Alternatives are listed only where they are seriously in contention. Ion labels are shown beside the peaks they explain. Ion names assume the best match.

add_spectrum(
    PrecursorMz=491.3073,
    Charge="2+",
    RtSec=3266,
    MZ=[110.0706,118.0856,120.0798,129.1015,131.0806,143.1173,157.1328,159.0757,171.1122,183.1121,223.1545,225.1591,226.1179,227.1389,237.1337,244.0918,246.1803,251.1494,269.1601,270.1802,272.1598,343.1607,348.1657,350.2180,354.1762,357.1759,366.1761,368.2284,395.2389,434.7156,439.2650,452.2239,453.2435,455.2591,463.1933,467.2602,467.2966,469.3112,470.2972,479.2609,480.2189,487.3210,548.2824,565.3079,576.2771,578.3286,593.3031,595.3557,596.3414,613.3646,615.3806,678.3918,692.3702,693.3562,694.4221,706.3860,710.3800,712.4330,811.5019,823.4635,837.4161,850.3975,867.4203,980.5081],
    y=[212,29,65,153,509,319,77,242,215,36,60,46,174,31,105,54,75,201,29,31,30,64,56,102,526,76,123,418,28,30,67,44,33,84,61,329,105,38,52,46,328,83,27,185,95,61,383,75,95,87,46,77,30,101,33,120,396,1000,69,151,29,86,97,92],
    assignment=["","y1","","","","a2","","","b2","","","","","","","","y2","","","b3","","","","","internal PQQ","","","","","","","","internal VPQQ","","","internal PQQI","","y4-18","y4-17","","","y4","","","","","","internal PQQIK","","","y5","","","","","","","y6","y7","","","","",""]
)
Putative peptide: GLVPQQIKV
Est. probability: 99%
Modifications: none; Error: -1.9 ppm; Intensity explained: 33%; Cleavages seen: 6 of 8; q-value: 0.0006; Source protein: Vigilin (HDLBP, Q00341); Residues: 18-26; Organism: Homo sapiens; Residues the ladder does not order: G1-L2, Q6-I7

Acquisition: Taxon: Homo sapiens. Sample details: run type: fraction series; strain: SK-N-MC expressing HLA-A*02:01; material: cells; health: Ewing sarcoma; treatment: untreated; extract: HLA class I peptides (bb7.2 immunoprecipitation); fraction: 10. No protease digestion was performed before the peptides were measured. The mass spectrometer used for acquisition was Orbitrap Fusion.